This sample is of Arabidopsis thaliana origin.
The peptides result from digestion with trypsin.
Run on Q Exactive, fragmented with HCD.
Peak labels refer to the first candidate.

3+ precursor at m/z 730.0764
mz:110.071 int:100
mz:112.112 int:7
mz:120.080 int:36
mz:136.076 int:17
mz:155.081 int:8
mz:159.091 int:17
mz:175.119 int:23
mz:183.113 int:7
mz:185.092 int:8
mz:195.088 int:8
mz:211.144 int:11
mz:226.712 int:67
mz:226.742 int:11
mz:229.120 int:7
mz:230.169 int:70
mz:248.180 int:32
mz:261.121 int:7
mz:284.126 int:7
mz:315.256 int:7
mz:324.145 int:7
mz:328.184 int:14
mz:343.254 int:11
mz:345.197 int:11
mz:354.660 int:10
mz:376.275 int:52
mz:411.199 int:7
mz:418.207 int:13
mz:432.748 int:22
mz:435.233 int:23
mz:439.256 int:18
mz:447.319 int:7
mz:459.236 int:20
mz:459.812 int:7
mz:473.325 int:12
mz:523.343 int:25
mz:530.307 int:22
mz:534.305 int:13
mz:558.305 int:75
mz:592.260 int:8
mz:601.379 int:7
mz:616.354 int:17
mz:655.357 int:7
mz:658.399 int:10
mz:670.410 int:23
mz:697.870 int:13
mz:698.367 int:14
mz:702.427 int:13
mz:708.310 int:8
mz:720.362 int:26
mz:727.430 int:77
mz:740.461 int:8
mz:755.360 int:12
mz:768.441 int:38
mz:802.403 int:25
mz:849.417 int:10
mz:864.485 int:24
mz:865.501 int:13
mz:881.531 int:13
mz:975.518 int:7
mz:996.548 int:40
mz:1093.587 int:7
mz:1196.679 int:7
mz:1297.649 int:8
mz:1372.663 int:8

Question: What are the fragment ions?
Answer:
  110.071 H immonium
  120.080 F immonium
  195.088 int HG
  211.144 int PL
  229.120 int ID
  230.169 intact tag
  328.184 int IDV
  345.197 b1
  376.275 y1
  432.748 y5²⁺
  439.256 int PLID
  459.236 b2
  523.343 y2
  530.307 a3
  558.305 b3
  655.357 b4
  670.410 y3
  727.430 y4
  768.441 b5
  864.485 y5
  865.501 y13²⁺
  881.531 b6
  975.518 y6-NH3
  996.548 b7
  1093.587 y7
  1196.679 b9

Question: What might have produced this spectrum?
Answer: {"[TMT6plex]-DNVPLIDVTQHGFFK[TMT6plex]": 0.99}

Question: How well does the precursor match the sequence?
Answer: theoretical_mz=730.0771; error=-0.9 ppm.

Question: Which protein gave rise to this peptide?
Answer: Large ribosomal subunit protein uL15y (RPL27AB, Q9LR33), residues 93 to 107 (not unique: other genes encoding it, 1).

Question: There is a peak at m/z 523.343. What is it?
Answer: That's y2 at m/z 523.343, in other words the last 2 residues (FK), charge 1+.

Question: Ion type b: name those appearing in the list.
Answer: b1, b2, b3, b4, b5, b6, b7 and b9.